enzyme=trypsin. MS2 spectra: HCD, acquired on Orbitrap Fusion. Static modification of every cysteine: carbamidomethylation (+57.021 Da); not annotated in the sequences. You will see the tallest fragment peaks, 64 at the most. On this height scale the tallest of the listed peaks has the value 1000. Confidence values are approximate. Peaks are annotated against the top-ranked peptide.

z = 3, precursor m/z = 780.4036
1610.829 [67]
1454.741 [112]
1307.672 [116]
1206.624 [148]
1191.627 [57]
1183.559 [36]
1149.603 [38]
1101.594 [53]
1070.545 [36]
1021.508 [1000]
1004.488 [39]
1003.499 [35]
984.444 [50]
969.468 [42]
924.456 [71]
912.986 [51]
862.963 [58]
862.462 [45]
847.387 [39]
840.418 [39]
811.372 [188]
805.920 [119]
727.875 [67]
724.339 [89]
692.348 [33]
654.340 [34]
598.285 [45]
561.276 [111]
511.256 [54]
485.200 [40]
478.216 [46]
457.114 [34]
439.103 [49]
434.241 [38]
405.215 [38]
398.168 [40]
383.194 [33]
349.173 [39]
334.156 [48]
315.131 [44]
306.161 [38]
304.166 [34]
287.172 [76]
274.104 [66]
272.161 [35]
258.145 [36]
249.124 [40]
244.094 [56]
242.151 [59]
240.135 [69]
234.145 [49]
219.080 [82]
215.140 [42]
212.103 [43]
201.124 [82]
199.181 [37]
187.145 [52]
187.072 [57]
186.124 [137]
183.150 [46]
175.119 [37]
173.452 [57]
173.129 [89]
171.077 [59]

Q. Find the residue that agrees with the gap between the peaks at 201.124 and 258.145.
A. The observed gap, 57.021, agrees with the residue mass of glycine (G), 57.021.

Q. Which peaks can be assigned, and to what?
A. 175.119 = y1 +R, 561.276 = y6, 724.339 = y7 +Y, 811.372 = y8 +S, 924.456 = y9 +L, 1021.508 = y10 +P, 511.256 = y10^2, 1149.603 = y11 +K, 1206.624 = y12 +G, 1307.672 = y13 +T, 654.340 = y13^2, 1454.741 = y14 +F, 727.875 = y14^2, 1610.829 = y16 +GV, 805.920 = y16^2, 862.462 = y17^2 +I, 912.986 = y18^2 +T, 201.124 = b2 +LS, 258.145 = b3 +G, 1003.499 = y10-H2O, 1004.488 = y10-NH3, 240.135 = b3-H2O, 598.285 = b6-H2O, 173.129 = a2, 186.124 = int(GK), 187.072 = int(GE), 187.145 = int(TI-CO), 215.140 = int(TI), 249.124 = int(FT), 272.161 = int(TIG), 274.104 = int(SGE), 287.172 = int(TGK), 304.166 = int(GVF), 315.131 = int(GEQ), 405.215 = int(GVFT), 434.241 = int(FTGK), 862.963 = y17^2+i

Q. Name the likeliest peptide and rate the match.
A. LSGEQTIGVFTGKPLSYGGSQGR
Posterior probability: 99%

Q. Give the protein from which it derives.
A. Glutamate dehydrogenase (gluD, D5RE87), residues 165 to 187.

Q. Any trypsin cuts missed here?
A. Count: 0.

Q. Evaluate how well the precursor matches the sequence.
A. Taking 780.4045 as the calculated m/z, the error equals -1.2 ppm.